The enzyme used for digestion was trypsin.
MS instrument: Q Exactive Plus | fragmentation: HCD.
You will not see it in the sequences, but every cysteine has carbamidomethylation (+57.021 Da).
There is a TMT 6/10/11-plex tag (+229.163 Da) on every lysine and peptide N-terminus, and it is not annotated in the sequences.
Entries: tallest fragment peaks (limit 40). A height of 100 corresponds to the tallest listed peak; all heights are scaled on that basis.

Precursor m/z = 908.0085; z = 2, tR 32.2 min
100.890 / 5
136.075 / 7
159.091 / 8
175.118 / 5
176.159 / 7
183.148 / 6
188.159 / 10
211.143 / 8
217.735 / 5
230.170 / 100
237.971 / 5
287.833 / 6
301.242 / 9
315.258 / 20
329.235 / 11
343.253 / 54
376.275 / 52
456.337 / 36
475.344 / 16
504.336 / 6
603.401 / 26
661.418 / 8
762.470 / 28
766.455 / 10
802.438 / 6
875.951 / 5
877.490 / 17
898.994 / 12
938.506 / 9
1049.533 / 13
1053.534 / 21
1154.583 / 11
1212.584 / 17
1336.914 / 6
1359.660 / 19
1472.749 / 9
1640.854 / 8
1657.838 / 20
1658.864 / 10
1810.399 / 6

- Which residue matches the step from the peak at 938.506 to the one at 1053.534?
  Between the peaks lies a gap of 115.028, matching aspartate (D), for which the residue mass is 115.027.

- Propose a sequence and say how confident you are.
  * IIFYGDDTWVK 99%

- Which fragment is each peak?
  [(376.275, "y1 +K"), (475.344, "y2 +V"), (661.418, "y3 +W"), (762.470, "y4 +T"), (877.490, "y5 +D"), (1049.533, "y7 +GD"), (1212.584, "y8 +Y"), (1359.660, "y9 +F"), (1472.749, "y10 +I"), (343.253, "b1 +I"), (456.337, "b2 +I"), (603.401, "b3 +F"), (766.455, "b4 +Y"), (938.506, "b6 +GD"), (1053.534, "b7 +D"), (1154.583, "b8 +T"), (315.258, "a1"), (898.994, "precursor-H2O²⁺"), (136.075, "imm. Y"), (159.091, "imm. W"), (230.170, "cleaved tag")]

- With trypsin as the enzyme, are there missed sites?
  None present.

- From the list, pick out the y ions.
  y1, y2, y3, y4, y5, y7, y8, y9 and y10.